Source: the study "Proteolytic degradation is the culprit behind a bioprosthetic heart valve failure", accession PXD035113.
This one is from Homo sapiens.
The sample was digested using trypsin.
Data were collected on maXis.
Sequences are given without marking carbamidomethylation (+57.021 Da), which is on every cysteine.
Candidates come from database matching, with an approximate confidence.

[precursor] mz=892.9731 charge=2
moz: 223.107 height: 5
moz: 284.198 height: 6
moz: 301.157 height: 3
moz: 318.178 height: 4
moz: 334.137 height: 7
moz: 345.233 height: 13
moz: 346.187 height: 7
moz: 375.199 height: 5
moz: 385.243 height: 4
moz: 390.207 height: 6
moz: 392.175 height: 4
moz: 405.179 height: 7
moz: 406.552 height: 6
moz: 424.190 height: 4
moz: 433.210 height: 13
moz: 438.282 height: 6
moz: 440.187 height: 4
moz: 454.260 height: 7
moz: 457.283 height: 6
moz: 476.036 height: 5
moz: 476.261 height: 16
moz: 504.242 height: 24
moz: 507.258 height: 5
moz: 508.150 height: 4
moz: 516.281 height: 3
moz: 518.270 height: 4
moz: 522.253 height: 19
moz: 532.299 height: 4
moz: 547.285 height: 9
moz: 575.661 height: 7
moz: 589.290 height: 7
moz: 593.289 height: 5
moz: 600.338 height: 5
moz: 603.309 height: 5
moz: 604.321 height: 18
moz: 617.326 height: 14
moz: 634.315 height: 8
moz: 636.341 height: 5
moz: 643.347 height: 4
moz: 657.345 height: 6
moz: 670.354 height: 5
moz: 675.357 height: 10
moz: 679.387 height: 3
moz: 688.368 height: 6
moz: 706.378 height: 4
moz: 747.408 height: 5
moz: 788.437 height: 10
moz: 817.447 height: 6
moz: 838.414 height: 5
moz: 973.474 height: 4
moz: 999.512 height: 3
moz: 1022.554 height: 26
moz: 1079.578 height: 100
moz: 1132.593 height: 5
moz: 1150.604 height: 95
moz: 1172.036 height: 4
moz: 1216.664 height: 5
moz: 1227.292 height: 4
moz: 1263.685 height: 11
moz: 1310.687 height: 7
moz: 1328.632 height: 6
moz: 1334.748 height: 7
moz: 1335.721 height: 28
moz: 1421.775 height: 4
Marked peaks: 223.107 is a2; 284.198 is internal VAI; 334.137 is b3-H2O; 385.243 is internal TVAI; 433.210 is b4-H2O; 476.261 is y4; 504.242 is b5-H2O; 522.253 is b5; 604.321 is y5; 617.326 is b6-H2O; 675.357 is y6; 688.368 is b7-H2O; 706.378 is b7; 788.437 is y7; 1022.554 is y9; 1079.578 is y10; 1150.604 is y11; 1263.685 is y12; 1334.748 is y13
Possible sequences:
1. SYTVAIAGYALAQMGRL	0.99
Modifications: none
Chemical formula: C80H129N21O23S
Calculated mass: 1783.9291 Da
Cleavages seen: 9 of 16
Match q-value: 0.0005
From protein: Complement C3 (C3, P01024)
Residues: 1186-1202
Species: Homo sapiens
Measured neutral mass: 1783.932 Da
Cleavage: one end was not made by the enzyme
Order not shown by the fragments: S1-V4, Y9-A10, M14-L17